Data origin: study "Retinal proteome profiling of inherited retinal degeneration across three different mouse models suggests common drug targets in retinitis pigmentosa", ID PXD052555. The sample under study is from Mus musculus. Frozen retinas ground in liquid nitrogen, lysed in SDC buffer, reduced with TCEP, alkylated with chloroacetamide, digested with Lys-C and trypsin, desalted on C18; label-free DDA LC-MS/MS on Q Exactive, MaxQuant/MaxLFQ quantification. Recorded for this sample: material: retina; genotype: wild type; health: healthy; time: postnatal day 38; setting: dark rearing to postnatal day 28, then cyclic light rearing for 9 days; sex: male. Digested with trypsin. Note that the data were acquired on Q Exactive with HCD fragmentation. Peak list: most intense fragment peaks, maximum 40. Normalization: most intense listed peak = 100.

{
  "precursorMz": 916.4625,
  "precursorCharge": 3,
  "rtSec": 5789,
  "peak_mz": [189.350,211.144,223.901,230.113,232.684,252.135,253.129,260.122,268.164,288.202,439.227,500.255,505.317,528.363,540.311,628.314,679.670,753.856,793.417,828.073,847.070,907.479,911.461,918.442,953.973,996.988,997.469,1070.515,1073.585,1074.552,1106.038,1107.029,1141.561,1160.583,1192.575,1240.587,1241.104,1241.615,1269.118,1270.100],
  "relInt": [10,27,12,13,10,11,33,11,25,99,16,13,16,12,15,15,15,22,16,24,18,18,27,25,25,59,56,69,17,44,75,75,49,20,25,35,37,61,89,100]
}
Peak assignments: 288.20 (y2); 793.42 (y6); 753.86 (y12^2+); 996.99 (y17^2+); 1070.52 (y18^2+); 1106.04 (y19^2+); 1141.56 (y20^2+); 1240.59 (y22^2+); 1269.12 (y23^2+); 211.14 (b2); 268.16 (b3); 911.46 (b18-18^2+)
Possible identities:
1) PLGPTAAFSASQIPSEREDVQYDLR 90%
Modifications: none; Calculated mass: 2746.3562 Da; Precursor mass error: +3.4 ppm; Bond coverage: 9 of 24; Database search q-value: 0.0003; Precursor neutral mass: 2746.366 Da